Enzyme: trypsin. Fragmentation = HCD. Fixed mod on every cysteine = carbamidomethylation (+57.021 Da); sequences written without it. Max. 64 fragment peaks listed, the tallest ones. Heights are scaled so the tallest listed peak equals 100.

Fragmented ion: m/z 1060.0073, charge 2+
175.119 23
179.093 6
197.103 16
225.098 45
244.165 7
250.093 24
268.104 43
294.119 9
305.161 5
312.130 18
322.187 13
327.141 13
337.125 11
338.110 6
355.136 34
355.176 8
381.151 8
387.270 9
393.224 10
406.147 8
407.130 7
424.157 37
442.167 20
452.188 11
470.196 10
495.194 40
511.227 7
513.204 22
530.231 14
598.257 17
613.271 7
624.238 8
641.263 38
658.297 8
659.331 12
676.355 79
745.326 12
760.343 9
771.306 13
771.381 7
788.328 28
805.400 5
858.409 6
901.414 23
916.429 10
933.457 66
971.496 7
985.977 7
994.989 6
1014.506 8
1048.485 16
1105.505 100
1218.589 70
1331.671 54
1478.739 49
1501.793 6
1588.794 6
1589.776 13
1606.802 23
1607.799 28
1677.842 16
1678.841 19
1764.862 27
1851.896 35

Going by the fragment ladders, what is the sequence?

Converting the precursor at m/z 1060.0073 (2+) to neutral mass gives 2118.000 Da.

y ladder (C-terminus first), start = water + proton (19.018):
y1 175.119: +156.101 = R
y2 322.187: +147.068 = F
y3 393.224: +71.037 = A
y5 676.355: +283.131 = a gap that may be P + W (this step gives no order)
y6 805.400: +129.045 = E
y7 933.457: +128.057 = Q
y8 1048.485: +115.028 = D
y9 1105.505: +57.020 = G
y10 1218.589: +113.084 = L/I
y11 1331.671: +113.082 = L/I
y12 1478.739: +147.068 = F
y13 1606.802: +128.063 = Q
y14 1677.842: +71.040 = A
y15 1764.862: +87.020 = S
y16 1851.896: +87.034 = S
From the last y ion to the intact peptide (MH+): 267.11 = unidentified residues

b ions in order from the N-terminus, measured from a proton (1.007):
b? 268.104: +267.097 = unidentified residues
b? 355.136: +87.032 = S
b? 442.167: +87.031 = S
b? 513.204: +71.037 = A
b? 641.263: +128.059 = Q
b? 788.328: +147.065 = F
b? 901.414: +113.086 = L/I
b? 1014.506: +113.092 = L/I

What the steps support is [267.097 Da]SSAQFLLGDQE[283.131 Da]AFR; they leave the rest open. Mass does not tell L from I, so L stands for either.

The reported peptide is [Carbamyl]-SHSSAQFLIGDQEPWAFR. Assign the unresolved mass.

Gap 267.097 -> [Carbamyl]-SH (267.097)
Gap 283.131 -> PW (283.132)
The whole peptide comes to 2117.992 Da, against 2118.000 measured.

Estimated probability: 99%
Fragment annotation: y1 175.119; int. HS-CO 197.103; int. HS 225.098; b2-H2O 250.093; b2 268.104; int. HSS-H2O 294.119; y2-NH3 305.161; int. HSS 312.130; y2 322.187; a3 327.141; b3-H2O 337.125; b3 355.136; int. PWA 355.176; y3 393.224; b4-H2O 424.157; b4 442.167; b5-H2O 495.194; b5 513.204; a6 613.271; b6-NH3 624.238; b6 641.263; y5-NH3 659.331; y5 676.355; b7-NH3 771.306; b7 788.328; y6 805.400; b8 901.414; y7-NH3 916.429; y7 933.457; y17-H2O++ 985.977; y17++ 994.989; b9 1014.506; y8 1048.485; y9 1105.505; y10 1218.589; y11 1331.671; y12 1478.739; y13-H2O 1588.794; y13-NH3 1589.776; y13 1606.802; y13 isotope 1607.799; y14 1677.842; y14 isotope 1678.841; y15 1764.862; y16 1851.896